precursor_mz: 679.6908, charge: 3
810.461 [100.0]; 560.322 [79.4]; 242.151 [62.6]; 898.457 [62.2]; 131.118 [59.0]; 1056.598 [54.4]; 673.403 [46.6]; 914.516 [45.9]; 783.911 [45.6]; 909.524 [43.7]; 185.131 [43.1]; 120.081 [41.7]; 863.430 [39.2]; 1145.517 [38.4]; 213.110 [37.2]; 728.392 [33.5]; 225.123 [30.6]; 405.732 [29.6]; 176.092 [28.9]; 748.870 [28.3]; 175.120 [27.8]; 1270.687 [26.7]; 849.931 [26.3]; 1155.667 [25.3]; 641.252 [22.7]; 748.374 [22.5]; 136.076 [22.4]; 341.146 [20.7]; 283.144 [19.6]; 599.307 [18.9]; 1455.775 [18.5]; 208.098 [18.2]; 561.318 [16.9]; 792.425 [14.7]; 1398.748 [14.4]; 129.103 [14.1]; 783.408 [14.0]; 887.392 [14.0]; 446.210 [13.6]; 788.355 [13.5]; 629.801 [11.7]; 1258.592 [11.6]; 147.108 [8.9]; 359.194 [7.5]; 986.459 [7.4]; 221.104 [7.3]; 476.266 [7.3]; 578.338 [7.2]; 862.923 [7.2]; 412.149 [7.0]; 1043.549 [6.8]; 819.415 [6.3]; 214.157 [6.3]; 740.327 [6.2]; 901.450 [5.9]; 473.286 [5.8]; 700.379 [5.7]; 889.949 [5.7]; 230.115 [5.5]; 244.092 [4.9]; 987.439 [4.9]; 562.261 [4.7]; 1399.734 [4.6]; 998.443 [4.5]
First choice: IQPDQGGADVFVHISAVQR, near certain, 99%
Formula: C89H141N27O28; Calculated monoisotopic mass: 2036.0439 Da; Precursor mass error: +3.3 ppm; Matched intensity: 58%; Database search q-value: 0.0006; Protein's organism: Brucella abortus; Specificity: one end was not made by the enzyme; Order not shown by the fragments: I1-Q2, G7-A8, A16-Q18
Matched peaks: [(175.120, "y1"), (473.286, "y4"), (560.322, "y5"), (673.403, "y6"), (810.461, "y7"), (405.732, "y7^2+"), (909.524, "y8"), (1056.598, "y9"), (1155.667, "y10"), (578.338, "y10^2+"), (1270.687, "y11"), (1398.748, "y13"), (1455.775, "y14"), (728.392, "y14^2+"), (792.425, "y15^2+"), (849.931, "y16^2+"), (898.457, "y17^2+"), (599.307, "y17^3+"), (242.151, "b2"), (783.408, "y15-H2O^2+"), (783.911, "y15-NH3^2+"), (889.949, "y17-NH3^2+"), (225.123, "b2-NH3"), (214.157, "a2"), (244.092, "int. DQ"), (341.146, "int. QPD"), (120.081, "immonium F")]

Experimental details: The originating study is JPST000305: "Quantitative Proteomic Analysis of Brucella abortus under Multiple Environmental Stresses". Taxonomy: Brucella abortus. Recorded for this sample: strain: 104-M; material: cells. Protease used: trypsin. Instrument: Q Exactive.